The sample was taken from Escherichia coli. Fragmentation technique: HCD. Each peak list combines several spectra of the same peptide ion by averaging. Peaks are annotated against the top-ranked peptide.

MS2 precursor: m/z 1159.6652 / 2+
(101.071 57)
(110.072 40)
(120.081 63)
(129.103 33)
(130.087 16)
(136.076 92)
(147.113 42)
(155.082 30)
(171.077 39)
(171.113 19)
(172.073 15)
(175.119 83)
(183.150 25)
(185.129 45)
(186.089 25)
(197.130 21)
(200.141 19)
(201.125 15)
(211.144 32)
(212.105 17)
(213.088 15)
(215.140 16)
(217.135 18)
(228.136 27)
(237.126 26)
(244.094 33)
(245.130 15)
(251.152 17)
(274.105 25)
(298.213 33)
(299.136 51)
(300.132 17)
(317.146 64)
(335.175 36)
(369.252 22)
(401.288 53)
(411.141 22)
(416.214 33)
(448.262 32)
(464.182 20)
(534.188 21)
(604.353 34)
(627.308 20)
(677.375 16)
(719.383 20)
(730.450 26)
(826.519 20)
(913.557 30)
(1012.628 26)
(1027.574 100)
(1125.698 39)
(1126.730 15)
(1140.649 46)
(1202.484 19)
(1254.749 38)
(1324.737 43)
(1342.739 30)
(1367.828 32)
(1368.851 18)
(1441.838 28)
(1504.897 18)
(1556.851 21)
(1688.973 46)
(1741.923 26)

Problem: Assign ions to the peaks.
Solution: 110.072 is H immonium | 120.081 is F immonium | 175.119 is y1 | 185.129 is b2 | 298.213 is b3 | 299.136 is internal NPS | 369.252 is b4 | 677.375 is internal PSHLEI | 826.519 is y8 | 913.557 is y9 | 1012.628 is y10 | 1125.698 is y11 | 1254.749 is y12 | 1367.828 is y13 | 1368.851 is y13 M+1 | 1504.897 is y14 | 1688.973 is b16

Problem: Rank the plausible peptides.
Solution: LALAFNPSHLEIVSPVVIGSVR
Match confidence: firm, 99%

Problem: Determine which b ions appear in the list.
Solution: b2, b3, b4 and b16.

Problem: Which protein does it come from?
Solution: 2-oxoglutarate dehydrogenase E1 component (sucA, P0AFG3), residues 314 to 335.

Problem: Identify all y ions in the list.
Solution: y1, y8, y9, y10, y11, y12, y13 and y14.